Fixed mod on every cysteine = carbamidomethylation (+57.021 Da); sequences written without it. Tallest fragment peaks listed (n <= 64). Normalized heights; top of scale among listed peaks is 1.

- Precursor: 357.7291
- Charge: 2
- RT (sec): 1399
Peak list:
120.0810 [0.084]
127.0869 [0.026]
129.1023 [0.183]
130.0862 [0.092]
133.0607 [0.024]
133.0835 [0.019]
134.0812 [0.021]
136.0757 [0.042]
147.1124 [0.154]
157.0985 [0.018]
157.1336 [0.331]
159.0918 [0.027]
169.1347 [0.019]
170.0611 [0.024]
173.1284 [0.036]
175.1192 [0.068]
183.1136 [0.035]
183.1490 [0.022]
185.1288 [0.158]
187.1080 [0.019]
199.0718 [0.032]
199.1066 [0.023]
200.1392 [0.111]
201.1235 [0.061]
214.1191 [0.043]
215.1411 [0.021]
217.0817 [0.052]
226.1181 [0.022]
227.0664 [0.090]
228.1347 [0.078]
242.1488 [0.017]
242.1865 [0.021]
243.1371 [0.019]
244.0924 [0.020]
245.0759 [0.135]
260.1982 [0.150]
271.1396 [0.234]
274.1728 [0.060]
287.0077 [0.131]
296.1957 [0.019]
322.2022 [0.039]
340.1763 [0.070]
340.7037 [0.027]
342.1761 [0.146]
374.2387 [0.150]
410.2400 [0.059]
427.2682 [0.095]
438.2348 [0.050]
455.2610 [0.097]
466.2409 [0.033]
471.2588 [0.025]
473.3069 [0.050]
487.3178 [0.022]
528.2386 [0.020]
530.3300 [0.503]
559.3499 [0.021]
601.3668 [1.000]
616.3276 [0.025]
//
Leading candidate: IAGVNIK
Confidence: 0.99
Mods: none
Elemental formula: C32H59N9O9
Error: +0.1 ppm
Backbone bonds with an ion: 6 of 6
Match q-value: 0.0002
Organism: Homo sapiens
Precursor neutral mass: 713.444 Da
Order not shown by the fragments: none
What each peak is:
601.3668,y6
530.3300,y5
157.1336,a2
271.1396,int(GVN)
129.1023,y1-H2O
185.1288,b2
147.1124,y1
260.1982,y2
374.2387,y3
342.1761,int(AGVN)
200.1392,int(NI-CO)
455.2610,b5
427.2682,a5
130.0862,y1-NH3
228.1347,int(NI)
438.2348,b5-NH3
473.3069,y4
214.1191,int(VN)
242.1865,y2-H2O
157.0985,int(GV)
242.1488,b3

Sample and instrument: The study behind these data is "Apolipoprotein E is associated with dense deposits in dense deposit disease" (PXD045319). The sample under study is from Homo sapiens. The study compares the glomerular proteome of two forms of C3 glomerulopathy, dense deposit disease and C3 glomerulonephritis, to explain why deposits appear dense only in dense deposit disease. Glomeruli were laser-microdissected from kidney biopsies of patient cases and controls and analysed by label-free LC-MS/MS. Conditions of this sample: material: laser-microdissected glomeruli (FFPE kidney biopsy). The protease here was trypsin.